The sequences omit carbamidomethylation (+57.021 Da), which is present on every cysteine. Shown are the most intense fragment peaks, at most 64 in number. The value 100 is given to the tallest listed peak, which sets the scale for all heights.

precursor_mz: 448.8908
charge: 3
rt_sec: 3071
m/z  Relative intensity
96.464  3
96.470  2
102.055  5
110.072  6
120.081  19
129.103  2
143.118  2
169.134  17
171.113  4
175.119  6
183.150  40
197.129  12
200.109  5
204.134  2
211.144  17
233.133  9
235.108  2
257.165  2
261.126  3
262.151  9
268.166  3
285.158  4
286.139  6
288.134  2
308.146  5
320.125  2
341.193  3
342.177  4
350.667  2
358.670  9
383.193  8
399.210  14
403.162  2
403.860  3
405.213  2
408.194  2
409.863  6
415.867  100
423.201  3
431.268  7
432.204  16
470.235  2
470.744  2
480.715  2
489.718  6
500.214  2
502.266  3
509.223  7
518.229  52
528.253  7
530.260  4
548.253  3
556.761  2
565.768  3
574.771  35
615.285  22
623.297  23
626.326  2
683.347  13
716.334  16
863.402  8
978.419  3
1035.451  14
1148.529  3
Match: VPLGDFTSEHSR (99%)
Modified residues: none
Formula: C58H89N17O20
Calculated monoisotopic mass: 1343.6470 Da
Mass error: +2.7 ppm
Matched intensity: 84%
Bonds covered: 11 of 11
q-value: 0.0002
Protein's organism: Pristionchus pacificus
Neutral mass: 1343.651 Da
Assigned peaks: 175.119 is y1, 262.151 is y2, 399.210 is y3, 200.109 is y3 2+, 528.253 is y4, 615.285 is y5, 308.146 is y5 2+, 716.334 is y6, 358.670 is y6 2+, 863.402 is y7, 432.204 is y7 2+, 489.718 is y8 2+, 1035.451 is y9, 518.229 is y9 2+, 1148.529 is y10, 574.771 is y10 2+, 623.297 is y11 2+, 415.867 is y11 3+, 197.129 is b2, 423.201 is y7-H2O 2+, 480.715 is y8-H2O 2+, 509.223 is y9-H2O 2+, 565.768 is y10-H2O 2+, 169.134 is a2, 143.118 is int(LG-CO), 171.113 is int(LG), 183.150 is int(PL-CO), 211.144 is int(PL), 268.166 is int(PLG), 286.139 is int(LGD), 320.125 is int(GDF), 383.193 is int(PLGD), 530.260 is int(PLGDF), 102.055 is imm E, 110.072 is imm H, 120.081 is imm F

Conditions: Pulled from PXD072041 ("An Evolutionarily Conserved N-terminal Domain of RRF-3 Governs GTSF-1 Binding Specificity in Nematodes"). Species in the dataset: Caenorhabditis briggsae and Pristionchus pacificus. Protease: trypsin. Note that the data were acquired on Q Exactive Plus with HCD fragmentation.